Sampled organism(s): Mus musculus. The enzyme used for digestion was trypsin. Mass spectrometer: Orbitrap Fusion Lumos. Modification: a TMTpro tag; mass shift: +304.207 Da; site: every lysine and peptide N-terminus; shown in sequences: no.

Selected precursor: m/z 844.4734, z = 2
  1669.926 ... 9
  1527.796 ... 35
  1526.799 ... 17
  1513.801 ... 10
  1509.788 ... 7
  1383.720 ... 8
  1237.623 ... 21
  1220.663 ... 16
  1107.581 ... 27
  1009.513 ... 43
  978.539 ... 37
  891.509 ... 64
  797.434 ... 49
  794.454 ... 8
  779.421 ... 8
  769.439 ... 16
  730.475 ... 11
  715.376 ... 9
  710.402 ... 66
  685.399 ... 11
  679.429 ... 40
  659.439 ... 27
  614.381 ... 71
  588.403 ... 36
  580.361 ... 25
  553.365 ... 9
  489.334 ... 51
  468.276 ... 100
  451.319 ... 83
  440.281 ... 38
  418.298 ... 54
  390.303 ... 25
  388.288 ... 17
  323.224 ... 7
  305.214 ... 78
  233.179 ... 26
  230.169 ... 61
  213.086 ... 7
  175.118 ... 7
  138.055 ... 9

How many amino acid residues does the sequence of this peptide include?
9 residues long.

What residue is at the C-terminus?
That is lysine (K).

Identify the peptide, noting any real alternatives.
YIESPDVEK
Estimated probability: 99%

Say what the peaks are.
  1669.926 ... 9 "unassigned"
  1527.796 ... 35 "unassigned"
  1526.799 ... 17 "unassigned"
  1513.801 ... 10 "unassigned"
  1509.788 ... 7 "unassigned"
  1383.720 ... 8 "unassigned"
  1237.623 ... 21 "b8"
  1220.663 ... 16 "y8"
  1107.581 ... 27 "y7"
  1009.513 ... 43 "b6"
  978.539 ... 37 "y6"
  891.509 ... 64 "y5"
  797.434 ... 49 "b4"
  794.454 ... 8 "y4"
  779.421 ... 8 "b4-H2O"
  769.439 ... 16 "a4"
  730.475 ... 11 "unassigned"
  715.376 ... 9 "unassigned"
  710.402 ... 66 "b3"
  685.399 ... 11 "unassigned"
  679.429 ... 40 "y3"
  659.439 ... 27 "unassigned"
  614.381 ... 71 "unassigned"
  588.403 ... 36 "unassigned"
  580.361 ... 25 "y2"
  553.365 ... 9 "a2"
  489.334 ... 51 "unassigned"
  468.276 ... 100 "b1"
  451.319 ... 83 "y1"
  440.281 ... 38 "a1"
  418.298 ... 54 "unassigned"
  390.303 ... 25 "unassigned"
  388.288 ... 17 "unassigned"
  323.224 ... 7 "unassigned"
  305.214 ... 78 "whole tag"
  233.179 ... 26 "unassigned"
  230.169 ... 61 "unassigned"
  213.086 ... 7 "internal PD"
  175.118 ... 7 "unassigned"
  138.055 ... 9 "unassigned"